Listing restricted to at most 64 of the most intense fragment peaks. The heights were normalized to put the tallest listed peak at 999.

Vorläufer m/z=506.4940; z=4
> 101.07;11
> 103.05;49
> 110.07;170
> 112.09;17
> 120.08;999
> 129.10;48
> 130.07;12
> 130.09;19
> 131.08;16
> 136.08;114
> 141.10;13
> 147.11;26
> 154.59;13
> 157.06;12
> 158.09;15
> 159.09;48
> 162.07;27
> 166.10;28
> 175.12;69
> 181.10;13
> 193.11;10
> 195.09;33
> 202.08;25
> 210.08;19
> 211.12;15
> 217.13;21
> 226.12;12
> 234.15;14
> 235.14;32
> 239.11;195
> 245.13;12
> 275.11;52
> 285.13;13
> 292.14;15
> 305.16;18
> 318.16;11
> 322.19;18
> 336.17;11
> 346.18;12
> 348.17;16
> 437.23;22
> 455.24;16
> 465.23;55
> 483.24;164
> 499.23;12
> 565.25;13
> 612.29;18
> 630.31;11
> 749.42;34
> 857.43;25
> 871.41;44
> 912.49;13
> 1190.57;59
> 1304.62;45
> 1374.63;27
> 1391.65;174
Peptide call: no peptide assigned
Neutral mass: 2021.947 Da

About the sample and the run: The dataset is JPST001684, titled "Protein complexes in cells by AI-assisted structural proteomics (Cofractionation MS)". The material is from Bacillus subtilis subsp. subtilis str. 168. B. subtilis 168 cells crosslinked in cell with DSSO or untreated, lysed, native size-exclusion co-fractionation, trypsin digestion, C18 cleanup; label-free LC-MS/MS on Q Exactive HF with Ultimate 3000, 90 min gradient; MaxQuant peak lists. The sample: strain: 168. Proteins were subjected to digestion with trypsin.